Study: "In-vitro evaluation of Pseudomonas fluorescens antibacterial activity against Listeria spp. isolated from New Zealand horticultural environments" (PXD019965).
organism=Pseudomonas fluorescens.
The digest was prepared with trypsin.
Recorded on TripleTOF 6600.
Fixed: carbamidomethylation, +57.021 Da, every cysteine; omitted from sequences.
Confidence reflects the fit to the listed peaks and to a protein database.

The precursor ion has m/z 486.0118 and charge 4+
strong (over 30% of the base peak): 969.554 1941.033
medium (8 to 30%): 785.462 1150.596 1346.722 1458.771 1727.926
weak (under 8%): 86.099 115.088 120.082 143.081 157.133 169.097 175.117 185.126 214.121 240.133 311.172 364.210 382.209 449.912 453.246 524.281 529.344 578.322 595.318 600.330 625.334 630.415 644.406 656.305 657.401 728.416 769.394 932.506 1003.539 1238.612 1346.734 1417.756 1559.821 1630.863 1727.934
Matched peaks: 115.088 [a2], 120.082 [F immonium], 143.081 [b2], 175.117 [y1], 214.121 [b3], 240.133 [int(AAP)], 311.172 [b4], 382.209 [b5], 453.246 [b6], 524.281 [b7], 595.318 [b8], 600.330 [y18+++], 625.334 [y11++], 932.506 [y8], 1003.539 [y9], 1150.596 [y10], 1346.722 [y12], 1417.756 [y13], 1559.821 [y15], 1630.863 [y16], 1727.926 [y17], 1941.033 [parent]
Candidate sequences: {"AAAPAAAAPVFAAGDRTEKR": "99%"}
Chemical formula: C84H137N27O26; Monoisotopic mass: 1940.0228 Da; Explained intensity: 63%; Precursor neutral mass: 1940.018 Da